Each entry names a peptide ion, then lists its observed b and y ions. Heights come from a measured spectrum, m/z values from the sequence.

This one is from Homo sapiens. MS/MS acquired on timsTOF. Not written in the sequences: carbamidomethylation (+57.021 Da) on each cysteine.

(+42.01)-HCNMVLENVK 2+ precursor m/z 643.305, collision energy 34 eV
246.1812; 54 [y2] / 340.1074; 28 [b2]
360.2242; 56 [y3] / 454.1503; 65 [b3]
489.2667; 54 [y4] / 585.1908; 39 [b4]
602.3508; 58 [y5] / 684.2592; 74 [b5]
701.4192; 18 [y6] / 797.3433; 38 [b6]
832.4597; 38 [y7] / 926.3859; 40 [b7]
946.5026; 100 [y8] / 1040.4288; 71 [b8]
1106.5333; 26 [y9] / 1139.4972; 41 [b9]

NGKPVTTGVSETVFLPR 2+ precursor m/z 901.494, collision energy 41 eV
300.1666; 59 [b3] / 496.2878; 49 [b5]
597.3355; 27 [b6] / 698.3832; 40 [b7]
732.4403; 37 [y6] / 854.4730; 100 [b9]
948.5149; 45 [y8] / 1104.6047; 30 [y10]
1306.7002; 57 [y12] / 1502.8213; 45 [y14]
1530.8163; 28 [b15]

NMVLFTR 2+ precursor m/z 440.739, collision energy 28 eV
246.0907; 27 [b2] / 345.1591; 43 [b3]
423.2350; 35 [y3] / 536.3191; 100 [y4]
635.3875; 100 [y5] / 766.4280; 29 [y6]